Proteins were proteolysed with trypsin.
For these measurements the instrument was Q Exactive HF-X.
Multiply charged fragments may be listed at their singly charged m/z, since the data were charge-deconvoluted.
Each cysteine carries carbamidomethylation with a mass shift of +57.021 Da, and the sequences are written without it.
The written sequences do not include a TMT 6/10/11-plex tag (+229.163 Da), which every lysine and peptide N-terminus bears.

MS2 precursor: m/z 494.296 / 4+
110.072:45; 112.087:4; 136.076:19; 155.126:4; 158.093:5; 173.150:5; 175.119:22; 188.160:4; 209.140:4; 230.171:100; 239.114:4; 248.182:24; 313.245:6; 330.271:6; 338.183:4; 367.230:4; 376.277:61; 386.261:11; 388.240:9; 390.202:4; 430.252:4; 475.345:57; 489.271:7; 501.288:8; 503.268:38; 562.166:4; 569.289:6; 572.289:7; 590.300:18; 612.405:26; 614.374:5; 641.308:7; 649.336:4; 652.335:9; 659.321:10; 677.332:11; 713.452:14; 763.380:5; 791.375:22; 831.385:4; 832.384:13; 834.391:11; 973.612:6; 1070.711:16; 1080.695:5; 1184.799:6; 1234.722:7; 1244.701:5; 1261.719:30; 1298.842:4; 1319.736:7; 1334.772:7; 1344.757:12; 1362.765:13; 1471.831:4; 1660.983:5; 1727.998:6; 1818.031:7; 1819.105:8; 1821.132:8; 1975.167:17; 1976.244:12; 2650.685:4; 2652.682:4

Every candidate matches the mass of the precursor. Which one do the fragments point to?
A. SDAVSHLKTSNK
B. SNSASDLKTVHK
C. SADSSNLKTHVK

Candidate C.

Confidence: 0.99
Fragment annotation: 376.277 [y1], 475.345 [y2], 612.405 [y3], 713.452 [y4], 1070.711 [y5], 388.240 [b2], 503.268 [b3], 590.300 [b4], 677.332 [b5], 791.375 [b6], 1261.719 [b8], 1362.765 [b9], 572.289 [b4-H2O], 659.321 [b5-H2O], 1244.701 [b8-NH3], 1344.757 [b9-H2O], 649.336 [a5], 763.380 [a6], 1334.772 [a9], 239.114 [internal-TH], 338.183 [internal-THV], 110.072 [immonium H], 230.171 [cleaved tag]